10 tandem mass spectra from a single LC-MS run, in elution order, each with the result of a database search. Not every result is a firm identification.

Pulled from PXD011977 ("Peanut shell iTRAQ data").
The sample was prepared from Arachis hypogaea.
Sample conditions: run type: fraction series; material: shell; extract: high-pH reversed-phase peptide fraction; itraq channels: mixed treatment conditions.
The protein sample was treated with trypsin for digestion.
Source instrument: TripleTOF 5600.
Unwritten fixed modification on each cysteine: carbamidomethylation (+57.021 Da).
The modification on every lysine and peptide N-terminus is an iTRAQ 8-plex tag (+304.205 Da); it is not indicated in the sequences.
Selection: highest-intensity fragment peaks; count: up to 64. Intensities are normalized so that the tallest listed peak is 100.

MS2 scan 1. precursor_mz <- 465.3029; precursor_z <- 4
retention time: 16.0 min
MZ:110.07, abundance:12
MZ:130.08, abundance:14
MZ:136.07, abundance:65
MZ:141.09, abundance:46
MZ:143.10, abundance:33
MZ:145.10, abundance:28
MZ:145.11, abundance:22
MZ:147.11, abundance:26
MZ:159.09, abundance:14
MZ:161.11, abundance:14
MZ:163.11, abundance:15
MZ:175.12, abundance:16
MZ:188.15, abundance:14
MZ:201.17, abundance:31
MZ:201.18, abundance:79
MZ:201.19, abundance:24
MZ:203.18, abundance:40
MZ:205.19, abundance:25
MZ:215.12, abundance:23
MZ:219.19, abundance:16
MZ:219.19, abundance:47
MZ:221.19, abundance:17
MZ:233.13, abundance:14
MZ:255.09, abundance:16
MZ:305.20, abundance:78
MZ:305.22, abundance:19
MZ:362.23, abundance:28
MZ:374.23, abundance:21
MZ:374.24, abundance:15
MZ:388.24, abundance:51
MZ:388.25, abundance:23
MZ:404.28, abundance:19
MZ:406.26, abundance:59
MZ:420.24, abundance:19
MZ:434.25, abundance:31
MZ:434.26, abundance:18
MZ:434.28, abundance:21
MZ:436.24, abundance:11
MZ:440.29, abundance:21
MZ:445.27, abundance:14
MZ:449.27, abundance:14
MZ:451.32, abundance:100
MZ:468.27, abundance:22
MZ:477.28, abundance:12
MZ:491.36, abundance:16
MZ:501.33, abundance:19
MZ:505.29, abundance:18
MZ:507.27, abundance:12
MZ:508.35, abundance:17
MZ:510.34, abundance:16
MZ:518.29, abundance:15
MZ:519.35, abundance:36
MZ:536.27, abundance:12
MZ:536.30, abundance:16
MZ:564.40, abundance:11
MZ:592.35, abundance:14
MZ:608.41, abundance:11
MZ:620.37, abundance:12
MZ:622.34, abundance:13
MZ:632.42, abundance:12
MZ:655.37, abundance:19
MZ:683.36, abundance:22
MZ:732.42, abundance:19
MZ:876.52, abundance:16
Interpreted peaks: y1 = 451.32 | b1 = 406.26 | b2 = 519.35 | b3 = 632.42 | b2-H2O = 501.33
Proposed peptide: TLLEDVKK
Probability: 50%

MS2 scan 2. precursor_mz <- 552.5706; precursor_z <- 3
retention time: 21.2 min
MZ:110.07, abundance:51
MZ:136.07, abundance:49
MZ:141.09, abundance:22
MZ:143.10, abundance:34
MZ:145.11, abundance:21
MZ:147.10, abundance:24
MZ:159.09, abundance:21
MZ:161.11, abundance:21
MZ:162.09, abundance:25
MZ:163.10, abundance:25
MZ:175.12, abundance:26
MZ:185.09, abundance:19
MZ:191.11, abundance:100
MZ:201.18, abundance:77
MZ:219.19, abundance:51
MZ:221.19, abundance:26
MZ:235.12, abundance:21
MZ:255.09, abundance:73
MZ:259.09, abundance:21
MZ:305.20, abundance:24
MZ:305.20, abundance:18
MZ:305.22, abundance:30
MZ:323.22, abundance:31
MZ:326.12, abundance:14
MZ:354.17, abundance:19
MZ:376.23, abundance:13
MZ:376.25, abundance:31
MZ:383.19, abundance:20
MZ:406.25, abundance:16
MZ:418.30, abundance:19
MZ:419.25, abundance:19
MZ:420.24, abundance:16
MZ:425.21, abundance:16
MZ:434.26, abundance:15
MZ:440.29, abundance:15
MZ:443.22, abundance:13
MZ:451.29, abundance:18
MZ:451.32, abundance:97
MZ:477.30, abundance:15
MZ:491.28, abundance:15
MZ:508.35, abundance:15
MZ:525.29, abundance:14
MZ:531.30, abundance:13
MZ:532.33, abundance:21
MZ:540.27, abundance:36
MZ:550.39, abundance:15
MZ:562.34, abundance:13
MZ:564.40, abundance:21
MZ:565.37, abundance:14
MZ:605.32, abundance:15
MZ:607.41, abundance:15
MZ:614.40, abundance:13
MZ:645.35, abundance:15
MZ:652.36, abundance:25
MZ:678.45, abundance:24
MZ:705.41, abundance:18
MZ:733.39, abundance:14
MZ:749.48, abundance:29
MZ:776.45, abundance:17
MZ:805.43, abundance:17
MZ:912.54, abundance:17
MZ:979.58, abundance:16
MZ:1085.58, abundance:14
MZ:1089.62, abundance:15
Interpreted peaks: -
Proposed peptide: no reliable match

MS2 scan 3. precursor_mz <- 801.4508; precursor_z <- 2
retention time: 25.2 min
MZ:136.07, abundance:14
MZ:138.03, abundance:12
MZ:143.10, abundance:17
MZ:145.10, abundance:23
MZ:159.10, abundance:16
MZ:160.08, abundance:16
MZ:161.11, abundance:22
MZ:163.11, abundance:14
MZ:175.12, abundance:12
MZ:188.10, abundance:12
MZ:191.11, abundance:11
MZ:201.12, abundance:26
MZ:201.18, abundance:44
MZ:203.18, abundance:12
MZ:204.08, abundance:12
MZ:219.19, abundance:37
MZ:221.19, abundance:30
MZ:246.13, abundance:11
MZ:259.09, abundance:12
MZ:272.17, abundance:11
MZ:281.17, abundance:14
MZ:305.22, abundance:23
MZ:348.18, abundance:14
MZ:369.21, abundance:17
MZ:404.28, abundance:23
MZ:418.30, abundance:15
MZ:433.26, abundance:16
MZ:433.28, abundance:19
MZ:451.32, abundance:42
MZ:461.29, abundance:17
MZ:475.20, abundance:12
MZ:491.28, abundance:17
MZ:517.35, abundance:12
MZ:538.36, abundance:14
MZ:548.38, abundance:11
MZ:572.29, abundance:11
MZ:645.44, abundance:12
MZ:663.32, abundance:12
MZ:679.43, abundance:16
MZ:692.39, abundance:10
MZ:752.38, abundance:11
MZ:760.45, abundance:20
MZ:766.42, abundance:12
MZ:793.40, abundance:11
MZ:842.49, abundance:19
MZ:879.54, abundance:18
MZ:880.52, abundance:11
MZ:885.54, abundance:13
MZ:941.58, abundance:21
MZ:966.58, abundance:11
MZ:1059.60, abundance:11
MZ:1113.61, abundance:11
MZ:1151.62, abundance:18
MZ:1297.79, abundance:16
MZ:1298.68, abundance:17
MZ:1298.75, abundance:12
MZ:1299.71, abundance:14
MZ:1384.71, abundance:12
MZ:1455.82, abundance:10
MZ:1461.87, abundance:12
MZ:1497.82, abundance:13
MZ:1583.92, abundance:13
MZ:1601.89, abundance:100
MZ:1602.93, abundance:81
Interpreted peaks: y1 = 451.32 | y3 = 679.43 | y4 = 842.49 | b4 = 760.45 | b7 = 1151.62 | imm(Y) = 136.07
Proposed peptide: QVIDYLDK
Probability: 65%

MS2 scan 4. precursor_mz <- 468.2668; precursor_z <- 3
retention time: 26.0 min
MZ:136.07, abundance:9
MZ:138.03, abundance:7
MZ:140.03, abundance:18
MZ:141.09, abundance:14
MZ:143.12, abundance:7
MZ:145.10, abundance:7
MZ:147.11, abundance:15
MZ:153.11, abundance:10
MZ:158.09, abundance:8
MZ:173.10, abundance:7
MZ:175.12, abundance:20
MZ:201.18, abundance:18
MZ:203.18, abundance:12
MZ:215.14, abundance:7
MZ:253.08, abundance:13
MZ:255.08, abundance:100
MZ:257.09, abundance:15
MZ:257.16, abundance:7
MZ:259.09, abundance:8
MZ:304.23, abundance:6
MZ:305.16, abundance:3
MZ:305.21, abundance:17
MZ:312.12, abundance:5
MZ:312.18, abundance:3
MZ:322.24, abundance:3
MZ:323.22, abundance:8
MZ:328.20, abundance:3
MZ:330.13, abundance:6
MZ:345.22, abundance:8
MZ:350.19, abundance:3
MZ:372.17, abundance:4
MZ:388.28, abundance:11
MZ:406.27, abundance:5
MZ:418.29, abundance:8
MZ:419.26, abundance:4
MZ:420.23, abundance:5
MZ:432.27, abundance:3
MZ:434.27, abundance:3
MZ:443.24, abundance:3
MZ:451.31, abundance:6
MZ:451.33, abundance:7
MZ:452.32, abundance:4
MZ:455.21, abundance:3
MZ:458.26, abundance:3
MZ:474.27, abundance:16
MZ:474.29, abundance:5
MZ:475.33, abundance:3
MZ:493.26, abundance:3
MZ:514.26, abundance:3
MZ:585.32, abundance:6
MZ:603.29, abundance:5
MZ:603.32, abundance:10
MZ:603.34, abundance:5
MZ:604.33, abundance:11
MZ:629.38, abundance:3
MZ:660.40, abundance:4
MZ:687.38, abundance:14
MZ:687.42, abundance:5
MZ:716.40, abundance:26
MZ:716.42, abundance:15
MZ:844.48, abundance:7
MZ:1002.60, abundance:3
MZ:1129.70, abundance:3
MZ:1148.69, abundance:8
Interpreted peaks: -
Proposed peptide: no reliable match

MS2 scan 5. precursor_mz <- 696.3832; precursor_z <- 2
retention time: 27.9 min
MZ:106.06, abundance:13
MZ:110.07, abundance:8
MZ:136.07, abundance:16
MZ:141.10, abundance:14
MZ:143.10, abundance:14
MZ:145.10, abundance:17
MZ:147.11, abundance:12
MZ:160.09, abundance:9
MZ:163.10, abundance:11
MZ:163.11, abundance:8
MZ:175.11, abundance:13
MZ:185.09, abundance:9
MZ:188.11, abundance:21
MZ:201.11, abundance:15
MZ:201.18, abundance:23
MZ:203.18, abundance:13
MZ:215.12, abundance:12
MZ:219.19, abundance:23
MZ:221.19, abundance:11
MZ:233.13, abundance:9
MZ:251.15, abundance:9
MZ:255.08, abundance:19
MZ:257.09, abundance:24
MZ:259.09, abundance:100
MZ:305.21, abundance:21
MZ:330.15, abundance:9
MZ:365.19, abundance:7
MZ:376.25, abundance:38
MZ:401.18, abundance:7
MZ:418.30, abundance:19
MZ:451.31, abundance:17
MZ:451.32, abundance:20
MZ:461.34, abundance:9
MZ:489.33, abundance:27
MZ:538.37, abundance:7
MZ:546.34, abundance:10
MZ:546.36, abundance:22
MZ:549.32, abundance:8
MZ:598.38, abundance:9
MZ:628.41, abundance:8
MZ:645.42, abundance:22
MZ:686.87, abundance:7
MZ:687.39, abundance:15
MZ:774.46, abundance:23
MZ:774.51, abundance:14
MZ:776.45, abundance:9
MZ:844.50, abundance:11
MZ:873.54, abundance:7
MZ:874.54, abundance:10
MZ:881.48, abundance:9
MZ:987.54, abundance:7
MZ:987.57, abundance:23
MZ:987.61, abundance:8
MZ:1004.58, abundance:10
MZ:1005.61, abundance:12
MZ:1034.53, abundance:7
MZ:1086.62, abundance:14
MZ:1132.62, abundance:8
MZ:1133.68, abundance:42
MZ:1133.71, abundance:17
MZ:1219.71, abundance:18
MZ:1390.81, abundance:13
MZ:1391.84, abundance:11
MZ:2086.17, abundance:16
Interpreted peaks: -
Proposed peptide: no peptide assigned

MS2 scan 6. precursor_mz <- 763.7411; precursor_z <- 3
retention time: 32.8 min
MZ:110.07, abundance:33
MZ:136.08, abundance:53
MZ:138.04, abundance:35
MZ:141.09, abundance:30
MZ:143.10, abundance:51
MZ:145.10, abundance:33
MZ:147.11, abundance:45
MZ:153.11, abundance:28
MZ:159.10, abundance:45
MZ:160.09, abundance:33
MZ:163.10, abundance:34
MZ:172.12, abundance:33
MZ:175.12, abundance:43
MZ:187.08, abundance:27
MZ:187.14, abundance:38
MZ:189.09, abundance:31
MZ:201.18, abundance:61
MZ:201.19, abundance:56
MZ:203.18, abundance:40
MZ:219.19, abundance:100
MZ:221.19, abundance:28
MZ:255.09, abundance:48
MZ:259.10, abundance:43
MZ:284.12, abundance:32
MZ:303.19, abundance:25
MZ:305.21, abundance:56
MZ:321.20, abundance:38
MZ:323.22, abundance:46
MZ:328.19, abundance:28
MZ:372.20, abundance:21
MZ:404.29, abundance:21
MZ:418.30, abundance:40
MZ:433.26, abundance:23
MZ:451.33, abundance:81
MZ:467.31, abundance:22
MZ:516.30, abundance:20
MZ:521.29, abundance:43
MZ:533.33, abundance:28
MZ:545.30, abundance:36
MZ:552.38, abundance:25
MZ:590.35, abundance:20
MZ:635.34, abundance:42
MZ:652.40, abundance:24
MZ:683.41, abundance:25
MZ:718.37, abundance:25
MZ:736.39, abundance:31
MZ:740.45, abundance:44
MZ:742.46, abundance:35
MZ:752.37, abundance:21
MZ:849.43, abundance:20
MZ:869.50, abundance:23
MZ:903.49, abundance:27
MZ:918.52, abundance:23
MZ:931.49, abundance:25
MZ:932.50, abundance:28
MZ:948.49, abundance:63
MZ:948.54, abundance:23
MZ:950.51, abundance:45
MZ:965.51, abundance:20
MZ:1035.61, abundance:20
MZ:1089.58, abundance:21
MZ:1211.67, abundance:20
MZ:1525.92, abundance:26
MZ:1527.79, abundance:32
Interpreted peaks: -
Proposed peptide: unidentified

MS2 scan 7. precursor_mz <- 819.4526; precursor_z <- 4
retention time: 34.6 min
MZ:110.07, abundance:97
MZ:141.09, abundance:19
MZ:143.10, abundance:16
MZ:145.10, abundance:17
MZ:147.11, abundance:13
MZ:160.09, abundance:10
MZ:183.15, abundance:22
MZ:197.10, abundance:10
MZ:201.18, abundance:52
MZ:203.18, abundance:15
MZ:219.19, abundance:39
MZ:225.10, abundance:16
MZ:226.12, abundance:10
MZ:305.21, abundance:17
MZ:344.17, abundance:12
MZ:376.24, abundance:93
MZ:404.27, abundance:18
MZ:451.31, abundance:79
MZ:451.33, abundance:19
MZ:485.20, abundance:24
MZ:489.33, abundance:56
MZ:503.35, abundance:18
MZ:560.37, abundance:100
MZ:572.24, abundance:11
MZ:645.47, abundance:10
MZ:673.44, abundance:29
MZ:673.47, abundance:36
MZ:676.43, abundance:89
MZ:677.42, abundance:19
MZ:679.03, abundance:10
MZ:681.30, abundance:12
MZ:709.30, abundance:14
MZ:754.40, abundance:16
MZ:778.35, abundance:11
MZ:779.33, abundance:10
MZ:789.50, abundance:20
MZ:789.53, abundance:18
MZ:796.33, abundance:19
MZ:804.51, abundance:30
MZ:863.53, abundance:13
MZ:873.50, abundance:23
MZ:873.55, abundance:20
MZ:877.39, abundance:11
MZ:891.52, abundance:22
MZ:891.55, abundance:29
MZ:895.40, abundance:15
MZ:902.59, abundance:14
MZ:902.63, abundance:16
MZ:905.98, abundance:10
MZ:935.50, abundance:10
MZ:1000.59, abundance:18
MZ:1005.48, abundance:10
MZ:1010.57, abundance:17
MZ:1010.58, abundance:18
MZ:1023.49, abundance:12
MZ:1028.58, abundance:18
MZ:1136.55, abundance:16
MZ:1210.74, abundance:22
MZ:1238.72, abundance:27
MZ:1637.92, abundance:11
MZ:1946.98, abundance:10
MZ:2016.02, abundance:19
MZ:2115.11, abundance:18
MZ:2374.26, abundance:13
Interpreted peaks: -
Proposed peptide: no reliable match

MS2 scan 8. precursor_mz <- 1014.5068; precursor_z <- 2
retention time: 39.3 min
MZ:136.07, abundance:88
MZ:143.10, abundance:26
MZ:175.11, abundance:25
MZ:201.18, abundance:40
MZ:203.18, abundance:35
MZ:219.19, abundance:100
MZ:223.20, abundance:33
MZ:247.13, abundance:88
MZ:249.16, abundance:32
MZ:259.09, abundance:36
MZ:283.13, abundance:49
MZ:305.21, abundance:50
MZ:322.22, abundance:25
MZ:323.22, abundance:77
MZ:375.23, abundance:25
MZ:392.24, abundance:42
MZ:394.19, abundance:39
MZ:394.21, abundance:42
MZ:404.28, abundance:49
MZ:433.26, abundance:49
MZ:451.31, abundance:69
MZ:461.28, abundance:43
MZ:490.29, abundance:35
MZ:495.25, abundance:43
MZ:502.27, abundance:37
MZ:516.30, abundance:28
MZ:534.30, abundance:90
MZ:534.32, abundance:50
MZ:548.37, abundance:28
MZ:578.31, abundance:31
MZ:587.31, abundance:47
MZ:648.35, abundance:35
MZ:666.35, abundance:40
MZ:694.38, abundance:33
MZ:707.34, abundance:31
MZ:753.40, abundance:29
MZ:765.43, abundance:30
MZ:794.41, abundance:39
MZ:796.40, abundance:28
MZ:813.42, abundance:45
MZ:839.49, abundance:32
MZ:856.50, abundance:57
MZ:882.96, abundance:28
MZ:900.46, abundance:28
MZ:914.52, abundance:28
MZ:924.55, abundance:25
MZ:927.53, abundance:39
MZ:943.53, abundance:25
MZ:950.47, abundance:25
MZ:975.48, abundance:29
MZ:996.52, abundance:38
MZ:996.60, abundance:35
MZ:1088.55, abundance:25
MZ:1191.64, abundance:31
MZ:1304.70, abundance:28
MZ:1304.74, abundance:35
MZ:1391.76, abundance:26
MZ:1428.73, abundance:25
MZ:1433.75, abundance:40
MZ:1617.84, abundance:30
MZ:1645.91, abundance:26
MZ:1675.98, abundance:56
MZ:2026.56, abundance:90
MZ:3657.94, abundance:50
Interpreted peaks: -
Proposed peptide: unknown

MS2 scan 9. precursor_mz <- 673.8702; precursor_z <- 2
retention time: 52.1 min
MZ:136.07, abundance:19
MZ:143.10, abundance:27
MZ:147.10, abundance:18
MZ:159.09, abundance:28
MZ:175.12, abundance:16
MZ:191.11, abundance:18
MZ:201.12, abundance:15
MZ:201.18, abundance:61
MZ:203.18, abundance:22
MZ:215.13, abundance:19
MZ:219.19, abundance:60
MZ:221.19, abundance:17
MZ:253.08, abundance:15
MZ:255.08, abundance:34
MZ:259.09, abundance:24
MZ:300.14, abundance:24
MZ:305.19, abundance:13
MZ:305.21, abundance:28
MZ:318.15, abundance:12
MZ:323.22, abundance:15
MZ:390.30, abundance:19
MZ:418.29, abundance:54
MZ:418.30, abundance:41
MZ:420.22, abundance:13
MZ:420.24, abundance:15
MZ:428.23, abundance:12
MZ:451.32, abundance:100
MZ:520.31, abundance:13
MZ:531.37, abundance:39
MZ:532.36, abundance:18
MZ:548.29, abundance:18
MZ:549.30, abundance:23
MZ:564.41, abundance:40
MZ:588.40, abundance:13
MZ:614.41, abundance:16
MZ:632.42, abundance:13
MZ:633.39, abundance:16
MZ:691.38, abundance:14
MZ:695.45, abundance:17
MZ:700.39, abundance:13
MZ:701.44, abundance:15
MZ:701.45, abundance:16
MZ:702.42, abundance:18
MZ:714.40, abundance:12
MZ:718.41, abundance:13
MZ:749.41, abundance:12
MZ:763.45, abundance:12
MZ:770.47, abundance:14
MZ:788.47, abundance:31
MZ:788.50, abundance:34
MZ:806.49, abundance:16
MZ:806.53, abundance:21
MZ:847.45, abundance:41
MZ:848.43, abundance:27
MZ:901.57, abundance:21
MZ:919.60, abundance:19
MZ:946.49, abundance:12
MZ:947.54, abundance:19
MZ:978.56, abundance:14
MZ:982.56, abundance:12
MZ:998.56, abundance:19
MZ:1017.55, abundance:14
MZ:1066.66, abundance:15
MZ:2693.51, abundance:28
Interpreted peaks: -
Proposed peptide: no reliable match

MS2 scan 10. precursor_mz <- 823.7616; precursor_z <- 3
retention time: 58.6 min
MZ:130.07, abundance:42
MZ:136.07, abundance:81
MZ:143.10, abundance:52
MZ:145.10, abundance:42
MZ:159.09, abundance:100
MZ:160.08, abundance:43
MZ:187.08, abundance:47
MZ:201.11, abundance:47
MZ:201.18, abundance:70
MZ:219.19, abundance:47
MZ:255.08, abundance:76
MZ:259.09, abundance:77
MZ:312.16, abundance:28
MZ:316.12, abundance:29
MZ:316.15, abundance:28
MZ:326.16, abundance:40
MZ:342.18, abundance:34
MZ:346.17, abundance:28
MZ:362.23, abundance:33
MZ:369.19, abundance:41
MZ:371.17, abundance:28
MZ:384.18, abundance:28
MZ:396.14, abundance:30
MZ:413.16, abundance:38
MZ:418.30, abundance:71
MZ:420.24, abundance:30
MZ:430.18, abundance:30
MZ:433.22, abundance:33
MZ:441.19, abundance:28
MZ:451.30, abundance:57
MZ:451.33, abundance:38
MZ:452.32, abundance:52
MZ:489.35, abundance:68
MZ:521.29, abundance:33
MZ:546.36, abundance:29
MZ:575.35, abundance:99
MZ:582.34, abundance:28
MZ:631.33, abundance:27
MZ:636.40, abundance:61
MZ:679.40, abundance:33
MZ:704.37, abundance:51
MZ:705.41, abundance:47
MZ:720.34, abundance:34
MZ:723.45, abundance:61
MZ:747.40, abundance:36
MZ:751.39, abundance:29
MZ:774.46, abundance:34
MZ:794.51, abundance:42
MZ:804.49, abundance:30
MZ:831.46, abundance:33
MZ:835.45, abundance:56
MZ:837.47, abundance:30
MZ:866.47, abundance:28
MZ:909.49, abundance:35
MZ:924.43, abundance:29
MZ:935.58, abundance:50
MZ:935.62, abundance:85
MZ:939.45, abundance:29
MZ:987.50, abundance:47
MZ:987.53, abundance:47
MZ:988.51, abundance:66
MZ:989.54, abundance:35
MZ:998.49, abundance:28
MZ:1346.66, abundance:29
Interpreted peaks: y5 = 575.35 | y9 = 987.50 | b1 = 418.30 | b3 = 636.40 | b6 = 935.58 | y3-NH3 = 346.17 | b4-H2O = 705.41 | b5-H2O = 804.49 | imm(W) = 159.09
Proposed peptide: LAFSVIWEMTPEADIVSTR
Probability: 75%